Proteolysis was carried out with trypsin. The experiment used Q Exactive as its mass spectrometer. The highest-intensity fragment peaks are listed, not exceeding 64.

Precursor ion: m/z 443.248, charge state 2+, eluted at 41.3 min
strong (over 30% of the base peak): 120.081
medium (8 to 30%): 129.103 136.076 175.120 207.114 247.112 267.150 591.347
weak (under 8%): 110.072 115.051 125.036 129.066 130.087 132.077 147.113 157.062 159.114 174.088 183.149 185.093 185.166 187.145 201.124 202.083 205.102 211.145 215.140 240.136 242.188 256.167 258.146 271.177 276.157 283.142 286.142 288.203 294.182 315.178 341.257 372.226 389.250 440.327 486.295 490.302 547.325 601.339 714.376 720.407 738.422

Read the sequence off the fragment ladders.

The precursor m/z of 443.248 at charge 2+ translates to a neutral mass of 884.481 Da.

Stepping through the y ions from the C-terminus, beginning from water plus a proton (19.018):
y1 175.120: +156.102 = R
y2 288.203: +113.083 = L/I
y3 389.250: +101.047 = T
y4 490.302: +101.052 = T
y5 591.347: +101.045 = T
y6 738.422: +147.075 = F
The whole peptide (MH+) lies 147.07 above the last y ion, matching F

Matched peptide: FFTTTLR. Calculated mass: 884.476 Da. Telling L from I takes more than these masses.

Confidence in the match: 0.99
Annotated peaks: F immonium at 120.08 | y1 at 175.12 | int. TL-CO at 187.15 | int. TL at 215.14 | a2 at 267.15 | y2-NH3 at 271.18 | y2 at 288.20 | y3-NH3 at 372.23 | y3 at 389.25 | y4 at 490.30 | y5 at 591.35 | y6-H2O at 720.41 | y6 at 738.42